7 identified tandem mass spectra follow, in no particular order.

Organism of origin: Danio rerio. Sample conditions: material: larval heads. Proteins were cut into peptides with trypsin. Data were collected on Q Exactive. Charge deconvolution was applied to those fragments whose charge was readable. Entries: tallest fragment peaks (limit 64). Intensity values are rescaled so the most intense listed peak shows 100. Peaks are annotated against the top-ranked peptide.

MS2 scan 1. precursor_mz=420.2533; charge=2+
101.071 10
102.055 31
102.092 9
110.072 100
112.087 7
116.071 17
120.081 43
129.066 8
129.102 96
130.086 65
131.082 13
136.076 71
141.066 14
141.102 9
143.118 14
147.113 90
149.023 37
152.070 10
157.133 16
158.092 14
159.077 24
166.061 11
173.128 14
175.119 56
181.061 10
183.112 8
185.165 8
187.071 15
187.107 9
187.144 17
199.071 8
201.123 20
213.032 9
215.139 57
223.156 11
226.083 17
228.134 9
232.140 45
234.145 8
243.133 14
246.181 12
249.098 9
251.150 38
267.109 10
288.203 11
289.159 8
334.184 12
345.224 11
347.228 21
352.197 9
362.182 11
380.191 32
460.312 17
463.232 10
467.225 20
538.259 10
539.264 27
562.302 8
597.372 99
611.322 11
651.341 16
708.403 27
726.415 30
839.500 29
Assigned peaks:
102.055 → imm(E)
110.072 → imm(H)
129.102 → y1-H2O
130.086 → y1-NH3
147.113 → y1
215.139 → a2
243.133 → b2
246.181 → y2
347.228 → y3
352.197 → a3
362.182 → b3-H2O
380.191 → b3
460.312 → y4
597.372 → y5
708.403 → y6-H2O
726.415 → y6
839.500 → parent
Putative peptide: LEHLTVK
Reliability: 0.99
Competing matches: -
Formula: C38H66N10O11
Theoretical neutral mass: 838.4913 Da
Precursor error: +0.9 ppm
Matched intensity: 48%
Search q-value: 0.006
Precursor neutral mass: 838.492 Da

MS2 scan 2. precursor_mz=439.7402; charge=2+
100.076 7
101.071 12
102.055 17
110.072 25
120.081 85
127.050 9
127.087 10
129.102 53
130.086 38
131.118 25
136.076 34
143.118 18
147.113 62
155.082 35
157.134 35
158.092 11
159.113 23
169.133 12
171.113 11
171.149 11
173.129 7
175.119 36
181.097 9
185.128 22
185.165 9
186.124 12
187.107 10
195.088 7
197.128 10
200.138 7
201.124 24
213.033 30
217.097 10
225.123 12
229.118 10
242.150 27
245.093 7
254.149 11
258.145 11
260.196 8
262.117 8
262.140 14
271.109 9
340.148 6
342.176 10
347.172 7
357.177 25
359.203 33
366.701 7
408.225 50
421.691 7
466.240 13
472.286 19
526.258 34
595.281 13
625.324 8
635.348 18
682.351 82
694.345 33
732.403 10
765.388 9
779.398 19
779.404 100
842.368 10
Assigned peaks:
136.076 → imm(Y)
158.092 → y1-NH3
169.133 → a2
175.119 → y1
197.128 → b2
254.149 → b3
258.145 → internal GVT
526.258 → y4
625.324 → y5
682.351 → y6
779.404 → y7
Putative peptide: VPGVTSYR
Reliability: 0.95
Competing matches: -
Formula: C39H63N11O12
Theoretical neutral mass: 877.4658 Da
Precursor error: +0.1 ppm
Matched intensity: 26%
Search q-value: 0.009
Precursor neutral mass: 877.466 Da

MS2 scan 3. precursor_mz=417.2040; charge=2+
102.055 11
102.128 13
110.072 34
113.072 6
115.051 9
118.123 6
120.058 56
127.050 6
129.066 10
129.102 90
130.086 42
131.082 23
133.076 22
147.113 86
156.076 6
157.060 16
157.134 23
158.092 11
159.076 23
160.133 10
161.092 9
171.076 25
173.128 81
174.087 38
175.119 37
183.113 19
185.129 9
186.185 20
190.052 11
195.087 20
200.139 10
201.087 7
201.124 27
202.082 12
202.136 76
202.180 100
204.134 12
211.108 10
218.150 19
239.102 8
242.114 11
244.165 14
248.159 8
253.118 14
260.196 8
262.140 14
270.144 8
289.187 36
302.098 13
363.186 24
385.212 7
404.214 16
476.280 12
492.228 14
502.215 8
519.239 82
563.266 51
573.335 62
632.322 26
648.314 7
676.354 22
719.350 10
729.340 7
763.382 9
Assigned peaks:
129.102 → y1-H2O
130.086 → y1-NH3
147.113 → y1
174.087 → a2
200.139 → y2-H2O
201.124 → y2-NH3
202.082 → b2
218.150 → y2
289.187 → y3
302.098 → internal DDA
404.214 → y4
502.215 → y5-NH3
519.239 → y5
632.322 → y6
719.350 → y7
Putative peptide: NSLDDAAK
Reliability: 0.99
Competing matches: -
Formula: C33H56N10O15
Theoretical neutral mass: 832.3927 Da
Precursor error: +0.9 ppm
Matched intensity: 34%
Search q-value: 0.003
Precursor neutral mass: 832.393 Da

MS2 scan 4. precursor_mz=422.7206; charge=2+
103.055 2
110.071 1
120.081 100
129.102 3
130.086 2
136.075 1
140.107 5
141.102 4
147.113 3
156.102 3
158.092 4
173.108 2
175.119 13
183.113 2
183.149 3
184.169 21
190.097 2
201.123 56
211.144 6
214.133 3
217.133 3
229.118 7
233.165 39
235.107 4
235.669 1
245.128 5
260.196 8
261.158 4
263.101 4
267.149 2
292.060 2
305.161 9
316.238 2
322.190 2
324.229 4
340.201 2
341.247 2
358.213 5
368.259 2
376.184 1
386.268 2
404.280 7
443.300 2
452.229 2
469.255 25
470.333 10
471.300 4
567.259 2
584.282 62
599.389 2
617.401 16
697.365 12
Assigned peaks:
110.071 → imm(H)
120.081 → imm(F)
129.102 → y1-H2O
130.086 → y1-NH3
147.113 → y1
233.165 → a2
261.158 → b2
567.259 → y5-NH3
584.282 → b5
697.365 → y6
Putative peptide: FLGHENK
Reliability: 0.85
Competing matches: -
Formula: C38H57N11O11
Theoretical neutral mass: 843.4239 Da
Precursor error: +3.2 ppm
Matched intensity: 47%
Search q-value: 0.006
Precursor neutral mass: 843.427 Da

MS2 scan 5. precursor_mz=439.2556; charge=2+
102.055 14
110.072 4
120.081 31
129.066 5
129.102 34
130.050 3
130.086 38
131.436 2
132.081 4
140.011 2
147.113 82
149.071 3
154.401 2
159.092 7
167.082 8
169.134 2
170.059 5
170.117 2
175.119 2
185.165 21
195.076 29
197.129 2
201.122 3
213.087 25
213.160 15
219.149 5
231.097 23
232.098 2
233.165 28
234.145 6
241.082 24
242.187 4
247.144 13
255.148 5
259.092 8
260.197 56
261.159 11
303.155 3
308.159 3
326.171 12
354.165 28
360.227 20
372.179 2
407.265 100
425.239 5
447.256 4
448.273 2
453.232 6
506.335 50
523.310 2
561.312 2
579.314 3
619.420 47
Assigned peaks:
102.055 → a1
120.081 → imm(F)
129.102 → y1-H2O
130.086 → y1-NH3
147.113 → y1
185.165 → internal LV-CO
213.160 → internal LV
219.149 → internal VF-CO
231.097 → a2
232.098 → a2 isotope
233.165 → internal FL-CO
241.082 → b2-H2O
242.187 → y2-H2O
247.144 → internal VF
259.092 → b2
260.197 → y2
261.159 → internal FL
354.165 → b3-H2O
360.227 → internal LVF
372.179 → b3
407.265 → y3
453.232 → b4-H2O
506.335 → y4
619.420 → y5
Putative peptide: EELVFLK
Reliability: 0.98
Competing matches: -
Formula: C42H68N8O12
Theoretical neutral mass: 876.4957 Da
Precursor error: +1.1 ppm
Matched intensity: 81%
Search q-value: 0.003
Precursor neutral mass: 876.497 Da

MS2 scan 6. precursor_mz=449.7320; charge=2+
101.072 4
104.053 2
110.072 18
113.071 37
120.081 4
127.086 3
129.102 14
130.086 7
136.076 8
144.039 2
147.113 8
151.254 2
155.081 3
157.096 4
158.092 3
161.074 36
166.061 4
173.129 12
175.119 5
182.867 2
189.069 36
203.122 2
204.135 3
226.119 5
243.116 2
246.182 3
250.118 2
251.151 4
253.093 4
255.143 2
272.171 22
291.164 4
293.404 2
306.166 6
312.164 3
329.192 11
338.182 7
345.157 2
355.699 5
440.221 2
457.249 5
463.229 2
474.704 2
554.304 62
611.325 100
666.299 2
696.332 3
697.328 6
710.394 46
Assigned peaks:
101.072 → imm(Q)
104.053 → imm(M)
127.086 → internal GP-CO
129.102 → internal VG-CO
155.081 → internal GP
157.096 → internal VG
158.092 → y1-NH3
161.074 → a2
175.119 → y1
189.069 → b2
226.119 → internal PQ
255.143 → y2-NH3
272.171 → y2
306.166 → y6^2+
312.164 → y3-NH3
329.192 → y3
345.157 → b4
355.699 → y7^2+
440.221 → y4-NH3
457.249 → y4
554.304 → y5
611.325 → y6
710.394 → y7
Putative peptide: GMVGPQGPR
Reliability: 0.99
Competing matches: -
Formula: C37H63N13O11S
Theoretical neutral mass: 897.4491 Da
Precursor error: +0.4 ppm
Matched intensity: 72%
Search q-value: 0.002
Precursor neutral mass: 897.449 Da

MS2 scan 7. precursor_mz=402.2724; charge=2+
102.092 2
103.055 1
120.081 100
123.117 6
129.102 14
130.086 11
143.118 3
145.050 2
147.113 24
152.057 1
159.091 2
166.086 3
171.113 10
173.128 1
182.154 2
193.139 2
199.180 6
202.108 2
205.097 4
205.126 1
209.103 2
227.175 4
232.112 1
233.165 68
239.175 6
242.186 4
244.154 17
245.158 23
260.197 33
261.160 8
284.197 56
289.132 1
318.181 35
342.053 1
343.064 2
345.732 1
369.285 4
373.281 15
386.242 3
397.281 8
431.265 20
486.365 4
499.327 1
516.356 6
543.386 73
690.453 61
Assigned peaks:
120.081 → imm(F)
129.102 → y1-H2O
130.086 → y1-NH3
143.118 → internal GL-CO
147.113 → y1
171.113 → internal GL
199.180 → internal LL-CO
205.097 → internal FG
227.175 → internal LL
233.165 → a2
242.186 → y2-H2O
260.197 → y2
261.160 → b2
284.197 → internal GLL
318.181 → b3
345.732 → y6^2+
373.281 → y3
397.281 → internal GLLI
431.265 → b4
486.365 → y4
543.386 → y5
690.453 → y6
Putative peptide: LFGLLIK
Reliability: 0.99
Competing matches: -
Formula: C41H70N8O8
Theoretical neutral mass: 802.5317 Da
Precursor error: -1.8 ppm
Matched intensity: 86%
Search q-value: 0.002
Precursor neutral mass: 802.530 Da